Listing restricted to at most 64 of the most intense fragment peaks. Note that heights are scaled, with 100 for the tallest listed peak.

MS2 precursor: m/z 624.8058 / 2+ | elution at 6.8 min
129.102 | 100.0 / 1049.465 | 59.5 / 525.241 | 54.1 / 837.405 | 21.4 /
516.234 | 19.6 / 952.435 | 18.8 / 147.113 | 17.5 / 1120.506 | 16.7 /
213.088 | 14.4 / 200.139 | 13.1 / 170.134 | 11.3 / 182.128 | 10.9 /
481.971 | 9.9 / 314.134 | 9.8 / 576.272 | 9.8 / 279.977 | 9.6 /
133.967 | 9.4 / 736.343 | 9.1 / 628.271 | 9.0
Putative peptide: KAPDTQSSASEK
Assignment confidence: 99%
Molecular formula: C50H85N15O22
Calculated monoisotopic mass: 1247.5994 Da
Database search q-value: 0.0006
Precursor neutral mass: 1247.597 Da
Explained peaks:
129.102 | 100.0 y(1)-H2O / 1049.465 | 59.5 y(10) / 525.241 | 54.1 y(10)++ / 837.405 | 21.4 y(8) /
516.234 | 19.6 y(10)-H2O++ / 952.435 | 18.8 y(9) / 147.113 | 17.5 y(1) / 1120.506 | 16.7 y(11) /
213.088 | 14.4 int. PD / 200.139 | 13.1 b(2) / 170.134 | 11.3 ? / 182.128 | 10.9 b(2)-H2O /
481.971 | 9.9 ? / 314.134 | 9.8 int. PDT / 576.272 | 9.8 ? / 279.977 | 9.6 ? /
133.967 | 9.4 ? / 736.343 | 9.1 y(7) / 628.271 | 9.0 ?

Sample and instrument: The origin of the sample is Homo sapiens. Sample details: strain: A549; material: cell lysate immunoprecipitate; genotype: FGFR3 overexpression; extract: anti-FLAG immunoprecipitation. The digest was prepared with trypsin. Fragmentation was carried out by HCD, with Orbitrap Exploris 480 as the instrument.